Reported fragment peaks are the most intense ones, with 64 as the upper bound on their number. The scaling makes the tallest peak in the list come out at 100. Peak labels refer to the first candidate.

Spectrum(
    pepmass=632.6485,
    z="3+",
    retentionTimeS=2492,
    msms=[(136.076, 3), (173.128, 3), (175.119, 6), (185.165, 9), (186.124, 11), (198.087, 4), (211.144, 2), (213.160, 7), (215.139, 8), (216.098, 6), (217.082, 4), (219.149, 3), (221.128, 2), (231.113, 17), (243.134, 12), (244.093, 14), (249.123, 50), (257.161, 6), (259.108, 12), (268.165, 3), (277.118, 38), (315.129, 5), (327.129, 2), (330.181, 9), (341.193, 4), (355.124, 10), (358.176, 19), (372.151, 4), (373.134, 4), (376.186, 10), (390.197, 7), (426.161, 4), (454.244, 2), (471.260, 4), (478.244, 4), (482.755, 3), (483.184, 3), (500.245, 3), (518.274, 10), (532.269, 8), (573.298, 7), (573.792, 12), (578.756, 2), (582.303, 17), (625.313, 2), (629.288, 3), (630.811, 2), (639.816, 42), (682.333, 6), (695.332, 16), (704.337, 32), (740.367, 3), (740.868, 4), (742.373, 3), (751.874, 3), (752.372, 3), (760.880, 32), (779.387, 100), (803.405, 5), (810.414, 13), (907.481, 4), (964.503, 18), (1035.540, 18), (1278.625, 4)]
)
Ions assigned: 175.119 = y1; 185.165 = VL-CO internal; 186.124 = GK internal; 213.160 = VL internal; 215.139 = LE-CO internal; 216.098 = N(deam)Q-CO internal; 231.113 = y4-NH3++; 243.134 = LE internal; 244.093 = N(deam)Q internal; 249.123 = a2; 257.161 = AGK internal; 259.108 = b2-H2O; 277.118 = b2; 315.129 = N(deam)QA internal; 355.124 = EN(deam)Q-H2O internal; 358.176 = b3-H2O; 372.151 = N(deam)QAG internal; 373.134 = EN(deam)Q internal; 376.186 = b3; 390.197 = y7++; 454.244 = y8++; 471.260 = b4-H2O; 478.244 = y4; 482.755 = y9++; 518.274 = y10++; 573.298 = y11-H2O++; 573.792 = y11-NH3++; 582.303 = y11++; 625.313 = y5; 630.811 = y12-H2O++; 639.816 = y12++; 682.333 = y6; 695.332 = y13-H2O++; 704.337 = y13++; 752.372 = y14-NH3++; 760.880 = y14++; 779.387 = y7; 810.414 = y15++; 907.481 = y8; 964.503 = y9; 1035.540 = y10; 1278.625 = y12
Leading candidate: EFVLEN(deam)QAGKPGFTAMR
Confidence: 0.98
Competing matches: none found
Calculated mass: 1894.9247 Da | Precursor mass error: -0.6 ppm | Intensity explained: 88% | From protein: Ketol-acid reductoisomerase (NADP(+)) (ilvC, P29107) | Observed mass: 1894.924 Da

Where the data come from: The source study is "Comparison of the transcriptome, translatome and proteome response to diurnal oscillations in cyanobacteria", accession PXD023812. Origin (species): Synechocystis sp. PCC 6803 substr. GT-I. Protease for the digest: trypsin. Mass spectrometer Q Exactive HF, fragmentation HCD.